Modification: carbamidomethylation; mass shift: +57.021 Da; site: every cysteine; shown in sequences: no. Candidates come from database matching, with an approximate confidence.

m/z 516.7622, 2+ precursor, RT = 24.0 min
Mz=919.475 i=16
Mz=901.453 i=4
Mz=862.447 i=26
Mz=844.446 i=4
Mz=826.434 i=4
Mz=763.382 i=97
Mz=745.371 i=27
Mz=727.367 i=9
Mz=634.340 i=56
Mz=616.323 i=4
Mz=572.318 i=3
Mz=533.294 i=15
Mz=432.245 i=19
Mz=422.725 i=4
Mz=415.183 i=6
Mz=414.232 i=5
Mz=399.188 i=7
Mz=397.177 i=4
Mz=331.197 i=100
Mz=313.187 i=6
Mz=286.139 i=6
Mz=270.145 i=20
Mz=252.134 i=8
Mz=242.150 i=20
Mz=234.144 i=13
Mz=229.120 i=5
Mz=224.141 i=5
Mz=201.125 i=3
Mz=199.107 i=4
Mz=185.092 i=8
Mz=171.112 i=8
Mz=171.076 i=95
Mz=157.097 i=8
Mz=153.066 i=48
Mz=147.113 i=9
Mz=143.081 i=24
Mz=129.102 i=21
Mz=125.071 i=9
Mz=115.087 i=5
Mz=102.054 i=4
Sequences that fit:
- [Acetyl]-AGVETTTPSK	99%
Modifications: acetylation on the N-terminus; Calculated monoisotopic mass: 1031.5135 Da; Precursor error: -3.5 ppm; Bonds covered: 9 of 9; Precursor neutral mass: 1031.510 Da
Identified fragments:
m/z 147.113: y1
m/z 234.144: y2
m/z 331.197: y3
m/z 432.245: y4
m/z 533.294: y5
m/z 634.340: y6
m/z 763.382: y7
m/z 862.447: y8
m/z 919.475: y9
m/z 171.076: b2
m/z 270.145: b3
m/z 399.188: b4
m/z 129.102: y1-H2O
m/z 313.187: y3-H2O
m/z 414.232: y4-H2O
m/z 745.371: y7-H2O
m/z 844.446: y8-H2O
m/z 422.725: y8-H2O^2
m/z 153.066: b2-H2O
m/z 252.134: b3-H2O
m/z 143.081: a2
m/z 242.150: a3
m/z 157.097: internal-GV
m/z 171.112: internal-TP-CO
m/z 185.092: internal-PS
m/z 199.107: internal-TP
m/z 201.125: internal-VE-CO
m/z 229.120: internal-VE
m/z 286.139: internal-GVE
m/z 102.054: immonium E

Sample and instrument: The sample was sourced from Homo sapiens. The protease used was trypsin. Fragmentation technique: HCD.